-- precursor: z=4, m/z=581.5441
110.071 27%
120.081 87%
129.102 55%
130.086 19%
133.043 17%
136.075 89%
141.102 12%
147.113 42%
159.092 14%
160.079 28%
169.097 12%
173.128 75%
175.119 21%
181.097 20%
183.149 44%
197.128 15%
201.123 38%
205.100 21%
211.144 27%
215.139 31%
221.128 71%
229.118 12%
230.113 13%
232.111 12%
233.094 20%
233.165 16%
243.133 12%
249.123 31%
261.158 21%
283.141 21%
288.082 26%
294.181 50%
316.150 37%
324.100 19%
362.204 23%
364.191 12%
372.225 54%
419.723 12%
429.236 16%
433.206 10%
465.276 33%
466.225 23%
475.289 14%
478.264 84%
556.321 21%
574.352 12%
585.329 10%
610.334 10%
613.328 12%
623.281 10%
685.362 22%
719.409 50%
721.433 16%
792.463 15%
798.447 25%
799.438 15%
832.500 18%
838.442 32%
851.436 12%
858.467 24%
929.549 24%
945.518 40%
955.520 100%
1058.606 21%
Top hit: SLYC[Carbamidomethyl]VPANMTQLFLESGHKK
Certainty: fairly confident
Mods: carbamidomethylation on C4
Elemental formula: C103H163N27O30S2
Calculated monoisotopic mass: 2322.1501 Da
Matched intensity: 34%
Cleavages seen: 9 of 19
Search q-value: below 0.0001
From protein: Eukaryotic translation initiation factor 2D (Eif2d, Q61211)
Protein positions: 370-389
Protein's organism: Mus musculus
Measured neutral mass: 2322.147 Da
Order taken from the database: S1-L2, C4-V5, P6-Q11, S16-K19
Fragment assignments:
110.071 27% imm. H
120.081 87% imm. F
129.102 55% y1-18
130.086 19% y1-17
133.043 17% imm. C(cam)
136.075 89% imm. Y
141.102 12% ?
147.113 42% y1
159.092 14% ?
160.079 28% ?
169.097 12% ?
173.128 75% a2
175.119 21% ?
181.097 20% ?
183.149 44% ?
197.128 15% ?
201.123 38% b2
205.100 21% ?
211.144 27% ?
215.139 31% ?
221.128 71% ?
229.118 12% ?
230.113 13% ?
232.111 12% ?
233.094 20% ?
233.165 16% ?
243.133 12% ?
249.123 31% ?
261.158 21% ?
283.141 21% int PAN
288.082 26% ?
294.181 50% ?
316.150 37% ?
324.100 19% ?
362.204 23% ?
364.191 12% b3
372.225 54% ?
419.723 12% ?
429.236 16% ?
433.206 10% ?
465.276 33% ?
466.225 23% ?
475.289 14% ?
478.264 84% ?
556.321 21% y5
574.352 12% ?
585.329 10% ?
610.334 10% ?
613.328 12% ?
623.281 10% b5
685.362 22% y6
719.409 50% ?
721.433 16% ?
792.463 15% ?
798.447 25% y7
799.438 15% ?
832.500 18% ?
838.442 32% ?
851.436 12% ?
858.467 24% ?
929.549 24% ?
945.518 40% y8
955.520 100% ?
1058.606 21% y9

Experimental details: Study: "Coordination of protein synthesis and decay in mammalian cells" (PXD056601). Taxonomy: Mus musculus. The protein sample was treated with trypsin for digestion. The spectra come from Orbitrap Exploris 480, and fragmentation was by HCD.